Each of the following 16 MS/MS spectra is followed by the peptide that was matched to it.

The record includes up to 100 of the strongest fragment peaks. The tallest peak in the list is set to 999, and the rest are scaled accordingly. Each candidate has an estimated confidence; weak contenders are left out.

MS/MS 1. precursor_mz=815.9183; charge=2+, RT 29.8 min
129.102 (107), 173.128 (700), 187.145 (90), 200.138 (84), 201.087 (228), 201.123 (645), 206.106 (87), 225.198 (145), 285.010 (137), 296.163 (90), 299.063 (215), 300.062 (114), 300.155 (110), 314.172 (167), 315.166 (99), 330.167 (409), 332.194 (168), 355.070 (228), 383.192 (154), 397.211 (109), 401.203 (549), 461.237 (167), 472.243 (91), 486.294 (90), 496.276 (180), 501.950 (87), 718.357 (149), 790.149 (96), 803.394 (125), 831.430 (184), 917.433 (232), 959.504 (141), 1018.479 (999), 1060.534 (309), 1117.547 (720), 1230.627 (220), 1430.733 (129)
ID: TVEALVTNNDLENAK (near certain)
Annotated peaks: 129.102 = y1-H2O, 173.128 = a2, 200.138 = y2-H2O, 201.087 = internal EA, 201.123 = b2, 296.163 = internal EAL-H2O, 300.155 = internal VEA, 314.172 = internal EAL, 315.166 = y3-NH3, 330.167 = b3, 332.194 = y3, 383.192 = b4-H2O, 401.203 = b4, 461.237 = y4, 496.276 = b5-H2O, 803.394 = y7, 917.433 = y8, 1018.479 = y9, 1117.547 = y10, 1230.627 = y11

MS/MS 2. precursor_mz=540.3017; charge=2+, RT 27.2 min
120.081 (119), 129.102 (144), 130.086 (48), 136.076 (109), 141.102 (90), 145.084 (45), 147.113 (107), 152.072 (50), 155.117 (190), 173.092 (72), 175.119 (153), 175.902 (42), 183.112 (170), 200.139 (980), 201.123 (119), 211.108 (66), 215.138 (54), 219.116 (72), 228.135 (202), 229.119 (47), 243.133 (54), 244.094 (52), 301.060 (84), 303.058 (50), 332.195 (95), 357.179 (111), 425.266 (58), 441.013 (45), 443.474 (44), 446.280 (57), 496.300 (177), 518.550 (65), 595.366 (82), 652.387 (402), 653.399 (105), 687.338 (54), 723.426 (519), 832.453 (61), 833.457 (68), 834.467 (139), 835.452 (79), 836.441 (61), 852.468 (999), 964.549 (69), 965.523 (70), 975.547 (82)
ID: NIEAGVAHIR (near certain)
Annotated peaks: 175.119 = y1, 200.139 = a2, 211.108 = b2-NH3, 215.138 = internal IE-CO, 228.135 = b2, 243.133 = internal IE, 357.179 = b3, 425.266 = y3, 496.300 = y4, 595.366 = y5, 652.387 = y6, 723.426 = y7, 834.467 = y8-H2O, 835.452 = y8-NH3, 852.468 = y8

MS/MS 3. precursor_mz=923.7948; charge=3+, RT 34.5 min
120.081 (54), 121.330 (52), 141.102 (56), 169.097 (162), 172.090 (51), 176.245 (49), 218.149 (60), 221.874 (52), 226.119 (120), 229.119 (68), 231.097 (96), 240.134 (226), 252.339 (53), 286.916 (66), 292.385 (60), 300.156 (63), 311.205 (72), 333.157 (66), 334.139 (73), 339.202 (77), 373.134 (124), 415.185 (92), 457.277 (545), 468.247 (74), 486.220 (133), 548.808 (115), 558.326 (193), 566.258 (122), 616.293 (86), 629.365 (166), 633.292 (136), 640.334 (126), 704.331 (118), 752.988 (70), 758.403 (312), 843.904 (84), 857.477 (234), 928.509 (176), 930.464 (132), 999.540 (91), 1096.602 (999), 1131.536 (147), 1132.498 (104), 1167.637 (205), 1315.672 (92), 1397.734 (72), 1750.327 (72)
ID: ADIDAFANGGQAVAATEAPAAVEATPAAAK (near certain)
Annotated peaks: 120.081 = imm(F), 141.102 = internal AP-CO, 169.097 = internal AP, 218.149 = y2, 229.119 = internal DI, 231.097 = internal TE, 240.134 = internal APA, 300.156 = b3, 333.157 = internal FAN, 334.139 = internal DAF, 339.202 = internal PAAV, 415.185 = b4, 457.277 = y5, 468.247 = internal PAAVE, 486.220 = b5, 548.808 = y12^2+, 558.326 = y6, 629.365 = y7, 633.292 = b6, 640.334 = y14-NH3^2+, 704.331 = b7, 758.403 = y8, 857.477 = y9, 928.509 = y10, 999.540 = y11, 1096.602 = y12, 1167.637 = y13, 1397.734 = y15

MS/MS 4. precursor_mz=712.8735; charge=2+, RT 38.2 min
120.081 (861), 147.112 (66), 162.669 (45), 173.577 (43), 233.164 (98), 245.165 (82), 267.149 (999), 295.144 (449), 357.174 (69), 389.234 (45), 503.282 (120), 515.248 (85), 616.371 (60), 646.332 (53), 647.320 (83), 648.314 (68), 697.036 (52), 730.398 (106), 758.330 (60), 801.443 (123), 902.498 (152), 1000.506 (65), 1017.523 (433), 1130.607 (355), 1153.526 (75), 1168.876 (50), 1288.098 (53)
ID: FFIDTANINEIK (near certain)
Annotated peaks: 120.081 = imm(F), 147.112 = y1, 267.149 = a2, 295.144 = b2, 357.174 = internal INE, 389.234 = y3, 503.282 = y4, 616.371 = y5, 730.398 = y6, 801.443 = y7, 902.498 = y8, 1000.506 = y9-NH3, 1017.523 = y9, 1130.607 = y10

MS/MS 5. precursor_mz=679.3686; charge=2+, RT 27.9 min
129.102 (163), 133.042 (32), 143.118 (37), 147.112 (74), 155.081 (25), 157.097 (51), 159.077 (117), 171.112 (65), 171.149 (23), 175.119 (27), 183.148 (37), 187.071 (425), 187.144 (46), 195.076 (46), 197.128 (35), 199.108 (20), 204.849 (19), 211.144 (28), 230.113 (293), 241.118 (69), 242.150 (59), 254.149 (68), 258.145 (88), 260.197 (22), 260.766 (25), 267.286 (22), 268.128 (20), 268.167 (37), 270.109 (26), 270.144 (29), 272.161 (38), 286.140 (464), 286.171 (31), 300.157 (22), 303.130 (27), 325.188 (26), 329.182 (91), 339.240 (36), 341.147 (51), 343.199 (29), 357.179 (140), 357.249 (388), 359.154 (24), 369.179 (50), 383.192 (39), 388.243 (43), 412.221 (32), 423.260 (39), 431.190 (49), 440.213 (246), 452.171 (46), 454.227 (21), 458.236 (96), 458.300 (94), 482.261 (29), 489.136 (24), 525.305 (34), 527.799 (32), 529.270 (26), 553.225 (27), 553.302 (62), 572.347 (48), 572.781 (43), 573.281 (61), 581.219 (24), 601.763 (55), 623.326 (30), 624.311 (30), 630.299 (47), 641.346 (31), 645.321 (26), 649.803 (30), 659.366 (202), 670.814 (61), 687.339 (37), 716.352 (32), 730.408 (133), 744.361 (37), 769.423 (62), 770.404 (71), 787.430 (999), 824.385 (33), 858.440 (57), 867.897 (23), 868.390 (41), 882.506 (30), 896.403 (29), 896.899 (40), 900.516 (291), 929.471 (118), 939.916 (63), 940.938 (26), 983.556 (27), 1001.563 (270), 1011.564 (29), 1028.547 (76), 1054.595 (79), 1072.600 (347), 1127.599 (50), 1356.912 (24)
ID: DAVATIGASNTPLK (near certain)
Annotated peaks: 129.102 = y1-H2O, 143.118 = internal AV-CO, 147.112 = y1, 159.077 = a2, 171.112 = internal AV, 183.148 = internal PL-CO, 187.071 = b2, 199.108 = internal TP, 211.144 = internal PL, 242.150 = internal AVA, 254.149 = internal VAT-H2O, 258.145 = a3, 260.197 = y2, 268.128 = b3-H2O, 272.161 = internal VAT, 286.140 = b3, 303.130 = internal SNT, 329.182 = a4, 339.240 = y3-H2O, 343.199 = internal AVAT, 357.179 = b4, 357.249 = y3, 440.213 = b5-H2O, 458.300 = y4, 527.799 = y11-H2O^2+, 553.302 = b6-H2O, 572.347 = y5, 659.366 = y6, 730.408 = y7, 769.423 = y8-H2O, 770.404 = y8-NH3, 787.430 = y8, 882.506 = y9-H2O, 900.516 = y9, 983.556 = y10-H2O, 1001.563 = y10, 1054.595 = y11-H2O, 1072.600 = y11

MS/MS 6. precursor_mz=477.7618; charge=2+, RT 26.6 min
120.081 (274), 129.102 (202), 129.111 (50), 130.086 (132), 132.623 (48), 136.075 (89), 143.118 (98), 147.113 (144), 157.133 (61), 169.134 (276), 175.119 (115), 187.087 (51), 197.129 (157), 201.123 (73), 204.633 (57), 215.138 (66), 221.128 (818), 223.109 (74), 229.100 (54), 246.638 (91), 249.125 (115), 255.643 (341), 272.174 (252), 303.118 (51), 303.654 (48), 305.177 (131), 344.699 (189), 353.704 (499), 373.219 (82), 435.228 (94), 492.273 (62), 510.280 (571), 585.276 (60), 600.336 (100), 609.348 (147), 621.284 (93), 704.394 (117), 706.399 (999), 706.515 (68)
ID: TFPVHTPR (near certain)
Annotated peaks: 120.081 = imm(F), 169.134 = internal PV-CO, 175.119 = y1, 197.129 = internal PV, 221.128 = a2, 246.638 = y4-H2O^2+, 249.125 = b2, 255.643 = y4^2+, 272.174 = y2, 305.177 = y5^2+, 344.699 = y6-H2O^2+, 353.704 = y6^2+, 373.219 = y3, 492.273 = y4-H2O, 510.280 = y4, 609.348 = y5, 706.399 = y6

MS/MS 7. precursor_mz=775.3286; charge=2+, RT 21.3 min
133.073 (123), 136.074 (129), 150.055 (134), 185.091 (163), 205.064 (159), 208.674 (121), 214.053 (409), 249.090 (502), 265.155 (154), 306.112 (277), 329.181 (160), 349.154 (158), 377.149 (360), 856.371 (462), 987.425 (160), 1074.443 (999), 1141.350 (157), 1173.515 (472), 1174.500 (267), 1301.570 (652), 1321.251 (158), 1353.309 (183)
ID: TM[+15.9949]GAVSMSSNEEYK (very likely)
Annotated peaks: 136.074 = imm(Y), 185.091 = b2-CH4SO, 205.064 = internal M[+15.9949]G, 249.090 = b2, 306.112 = b3, 349.154 = a4, 377.149 = b4, 856.371 = y7, 1074.443 = y9, 1173.515 = y10, 1301.570 = y12

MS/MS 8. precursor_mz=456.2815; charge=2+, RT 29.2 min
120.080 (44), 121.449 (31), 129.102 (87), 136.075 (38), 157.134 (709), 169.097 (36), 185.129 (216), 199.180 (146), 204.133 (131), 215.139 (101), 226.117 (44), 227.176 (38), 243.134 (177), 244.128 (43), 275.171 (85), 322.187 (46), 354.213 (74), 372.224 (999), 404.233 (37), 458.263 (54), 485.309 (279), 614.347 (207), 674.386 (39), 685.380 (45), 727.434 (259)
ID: AIIEIPAGK (near certain)
Annotated peaks: 129.102 = y1-H2O, 157.134 = a2, 169.097 = internal PA, 185.129 = b2, 199.180 = internal II-CO, 204.133 = y2, 215.139 = internal IE-CO, 226.117 = internal PAG, 227.176 = internal II, 243.134 = internal IE, 275.171 = y3, 354.213 = y4-H2O, 372.224 = y4, 485.309 = y5, 614.347 = y6, 727.434 = y7

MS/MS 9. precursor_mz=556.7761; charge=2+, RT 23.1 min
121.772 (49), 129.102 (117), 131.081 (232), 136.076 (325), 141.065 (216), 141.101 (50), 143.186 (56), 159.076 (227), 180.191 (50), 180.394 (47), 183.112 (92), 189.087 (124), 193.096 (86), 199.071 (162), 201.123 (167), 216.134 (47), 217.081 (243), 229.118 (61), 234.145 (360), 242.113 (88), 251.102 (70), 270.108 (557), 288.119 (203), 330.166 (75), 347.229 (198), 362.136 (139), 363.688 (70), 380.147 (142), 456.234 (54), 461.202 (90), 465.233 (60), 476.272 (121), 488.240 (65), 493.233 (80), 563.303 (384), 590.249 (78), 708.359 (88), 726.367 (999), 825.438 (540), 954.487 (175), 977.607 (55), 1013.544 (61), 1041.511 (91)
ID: ASEVYSEISK (near certain)
Annotated peaks: 129.102 = y1-H2O, 131.081 = a2, 136.076 = imm(Y), 141.065 = b2-H2O, 159.076 = b2, 183.112 = internal IS-H2O, 189.087 = internal SE-CO, 199.071 = internal SE-H2O, 201.123 = internal IS, 216.134 = y2-H2O, 217.081 = internal SE, 229.118 = internal EV, 234.145 = y2, 251.102 = internal YS, 270.108 = b3-H2O, 288.119 = b3, 330.166 = internal SEI, 347.229 = y3, 362.136 = internal YSE-H2O, 363.688 = y6^2+, 380.147 = internal YSE, 476.272 = y4, 493.233 = internal YSEI, 563.303 = y5, 708.359 = y6-H2O, 726.367 = y6, 825.438 = y7, 954.487 = y8, 1041.511 = y9

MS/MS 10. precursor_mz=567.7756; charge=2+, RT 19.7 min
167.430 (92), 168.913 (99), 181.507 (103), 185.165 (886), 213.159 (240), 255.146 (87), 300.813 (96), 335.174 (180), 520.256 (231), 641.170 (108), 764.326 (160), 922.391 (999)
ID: VISAEDGQGMK (very likely)
Annotated peaks: 185.165 = a2, 213.159 = b2, 335.174 = y3, 520.256 = y5, 764.326 = y7, 922.391 = y9

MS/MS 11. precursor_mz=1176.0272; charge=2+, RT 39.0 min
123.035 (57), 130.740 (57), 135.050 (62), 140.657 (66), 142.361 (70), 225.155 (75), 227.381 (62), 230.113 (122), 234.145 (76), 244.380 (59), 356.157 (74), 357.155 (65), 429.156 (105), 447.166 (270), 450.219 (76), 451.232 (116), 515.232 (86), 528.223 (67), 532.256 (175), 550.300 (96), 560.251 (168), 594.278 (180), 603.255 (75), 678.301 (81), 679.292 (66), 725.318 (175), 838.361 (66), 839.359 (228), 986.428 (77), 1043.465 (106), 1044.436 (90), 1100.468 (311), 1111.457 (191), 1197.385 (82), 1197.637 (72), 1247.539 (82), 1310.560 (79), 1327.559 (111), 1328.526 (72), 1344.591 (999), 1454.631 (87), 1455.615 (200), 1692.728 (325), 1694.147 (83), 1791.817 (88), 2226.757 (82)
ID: GC[+57.0215]TGAIVGYQPFGGFNMSGTDSK (near certain)
Annotated peaks: 230.113 = internal TGA, 234.145 = y2, 429.156 = b5-H2O, 447.166 = b5, 450.219 = y4, 532.256 = a6, 560.251 = b6, 594.278 = y6, 725.318 = y7, 838.361 = y16-NH3^2+, 839.359 = y8, 986.428 = y9, 1100.468 = y11, 1247.539 = y12, 1327.559 = y13-NH3, 1344.591 = y13, 1454.631 = y14-H2O, 1455.615 = y14-NH3, 1692.728 = y16, 1791.817 = y17

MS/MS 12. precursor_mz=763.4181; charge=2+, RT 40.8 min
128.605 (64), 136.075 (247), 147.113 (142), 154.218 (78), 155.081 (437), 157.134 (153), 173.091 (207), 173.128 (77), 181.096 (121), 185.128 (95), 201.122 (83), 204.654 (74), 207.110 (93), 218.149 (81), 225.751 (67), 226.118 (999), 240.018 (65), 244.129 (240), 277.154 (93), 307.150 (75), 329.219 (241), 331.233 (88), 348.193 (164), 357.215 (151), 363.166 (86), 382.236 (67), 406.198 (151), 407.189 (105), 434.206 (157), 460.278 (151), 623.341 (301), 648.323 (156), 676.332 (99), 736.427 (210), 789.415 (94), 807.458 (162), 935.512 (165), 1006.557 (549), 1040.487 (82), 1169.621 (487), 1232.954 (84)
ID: ATAIYAQAIYELAK (near certain)
Annotated peaks: 136.075 = imm(Y), 147.113 = y1, 155.081 = b2-H2O, 157.134 = internal AI-CO, 173.091 = b2, 185.128 = internal AI, 201.122 = y2-NH3, 218.149 = y2, 226.118 = b3-H2O, 244.129 = b3, 277.154 = internal IY, 329.219 = a4, 331.233 = y3, 348.193 = internal AIY, 357.215 = b4, 363.166 = internal YAQ, 406.198 = internal IYE, 434.206 = internal YAQA, 460.278 = y4, 623.341 = y5, 736.427 = y6, 807.458 = y7, 935.512 = y8, 1006.557 = y9, 1169.621 = y10

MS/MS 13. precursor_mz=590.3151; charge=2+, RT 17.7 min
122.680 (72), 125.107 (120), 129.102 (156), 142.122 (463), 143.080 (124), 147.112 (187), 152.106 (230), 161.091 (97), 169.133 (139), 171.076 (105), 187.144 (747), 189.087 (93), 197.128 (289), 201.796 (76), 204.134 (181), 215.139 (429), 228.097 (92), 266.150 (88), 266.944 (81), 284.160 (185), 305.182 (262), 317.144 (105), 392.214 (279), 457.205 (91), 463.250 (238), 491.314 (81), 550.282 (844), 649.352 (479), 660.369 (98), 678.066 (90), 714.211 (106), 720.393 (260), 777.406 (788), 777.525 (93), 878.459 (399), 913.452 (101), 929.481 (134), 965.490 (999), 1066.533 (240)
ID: LTSTGAVSASTGK (near certain)
Annotated peaks: 129.102 = y1-H2O, 147.112 = y1, 161.091 = internal TS-CO, 171.076 = internal TS-H2O, 187.144 = a2, 189.087 = internal TS, 197.128 = b2-H2O, 204.134 = y2, 215.139 = b2, 284.160 = b3-H2O, 305.182 = y3, 317.144 = internal STGA, 392.214 = y4, 463.250 = y5, 550.282 = y6, 649.352 = y7, 720.393 = y8, 777.406 = y9, 878.459 = y10, 965.490 = y11, 1066.533 = y12

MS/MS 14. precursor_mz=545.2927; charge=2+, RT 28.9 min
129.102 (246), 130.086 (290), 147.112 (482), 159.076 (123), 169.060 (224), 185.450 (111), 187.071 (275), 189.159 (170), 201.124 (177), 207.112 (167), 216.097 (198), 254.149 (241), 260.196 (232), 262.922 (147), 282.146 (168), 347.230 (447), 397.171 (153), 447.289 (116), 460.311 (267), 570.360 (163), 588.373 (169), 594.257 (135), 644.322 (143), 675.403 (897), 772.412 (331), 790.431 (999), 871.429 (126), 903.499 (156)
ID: EGLDSQLSLK (near certain)
Annotated peaks: 129.102 = y1-H2O, 130.086 = y1-NH3, 147.112 = y1, 159.076 = a2, 169.060 = b2-H2O, 187.071 = b2, 201.124 = internal LS, 216.097 = internal SQ, 260.196 = y2, 282.146 = b3-H2O, 347.230 = y3, 397.171 = b4-H2O, 460.311 = y4, 570.360 = y5-H2O, 588.373 = y5, 675.403 = y6, 772.412 = y7-H2O, 790.431 = y7, 903.499 = y8

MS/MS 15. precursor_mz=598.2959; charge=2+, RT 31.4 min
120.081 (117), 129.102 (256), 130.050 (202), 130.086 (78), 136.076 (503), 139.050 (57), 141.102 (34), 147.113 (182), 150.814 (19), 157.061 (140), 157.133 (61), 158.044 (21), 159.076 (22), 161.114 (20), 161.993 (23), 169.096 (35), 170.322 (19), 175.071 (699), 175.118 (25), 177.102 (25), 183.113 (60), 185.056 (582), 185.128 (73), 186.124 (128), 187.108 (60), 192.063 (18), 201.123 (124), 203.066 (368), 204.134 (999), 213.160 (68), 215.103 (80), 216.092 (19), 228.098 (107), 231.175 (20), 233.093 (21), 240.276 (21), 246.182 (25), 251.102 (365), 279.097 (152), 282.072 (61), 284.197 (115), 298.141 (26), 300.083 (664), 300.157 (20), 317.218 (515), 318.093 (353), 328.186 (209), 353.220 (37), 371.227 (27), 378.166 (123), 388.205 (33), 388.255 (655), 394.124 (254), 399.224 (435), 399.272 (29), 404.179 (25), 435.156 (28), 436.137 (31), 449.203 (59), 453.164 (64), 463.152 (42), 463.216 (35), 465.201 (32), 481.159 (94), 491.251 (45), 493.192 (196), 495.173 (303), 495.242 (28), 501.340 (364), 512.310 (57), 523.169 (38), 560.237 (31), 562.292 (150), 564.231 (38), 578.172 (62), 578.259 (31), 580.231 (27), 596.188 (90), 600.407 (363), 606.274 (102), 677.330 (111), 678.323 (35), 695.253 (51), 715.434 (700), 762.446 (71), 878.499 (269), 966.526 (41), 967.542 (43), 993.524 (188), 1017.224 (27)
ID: DSDYDVIAIGK (near certain)
Annotated peaks: 129.102 = y1-H2O, 130.086 = y1-NH3, 136.076 = imm(Y), 147.113 = y1, 157.133 = internal IA-CO, 175.071 = a2, 185.056 = b2-H2O, 185.128 = internal IA, 186.124 = y2-H2O, 187.108 = y2-NH3, 203.066 = b2, 204.134 = y2, 213.160 = internal VI, 215.103 = internal DV, 251.102 = internal DY-CO, 279.097 = internal DY, 284.197 = internal VIA, 300.083 = b3-H2O, 317.218 = y3, 318.093 = b3, 328.186 = internal DVI, 371.227 = y4-NH3, 378.166 = internal YDV, 388.255 = y4, 394.124 = internal DYD, 399.224 = internal DVIA, 453.164 = a4, 481.159 = b4, 491.251 = internal YDVI, 493.192 = internal DYDV, 501.340 = y5, 578.172 = b5-H2O, 596.188 = b5, 600.407 = y6, 695.253 = b6, 715.434 = y7, 878.499 = y8, 993.524 = y9

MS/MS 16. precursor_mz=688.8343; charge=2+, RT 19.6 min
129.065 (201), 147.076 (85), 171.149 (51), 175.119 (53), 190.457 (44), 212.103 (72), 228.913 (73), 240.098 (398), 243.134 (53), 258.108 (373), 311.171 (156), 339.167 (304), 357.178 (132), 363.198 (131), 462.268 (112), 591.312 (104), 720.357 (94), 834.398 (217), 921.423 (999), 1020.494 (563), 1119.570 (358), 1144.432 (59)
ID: EQVVSNEEVSTR (near certain)
Annotated peaks: 175.119 = y1, 240.098 = b2-H2O, 258.108 = b2, 339.167 = b3-H2O, 357.178 = b3, 363.198 = y3, 462.268 = y4, 591.312 = y5, 720.357 = y6, 834.398 = y7, 921.423 = y8, 1020.494 = y9, 1119.570 = y10

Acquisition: Digestion was done with trypsin. The instrument in this experiment was Q Exactive HF; ions were fragmented by HCD.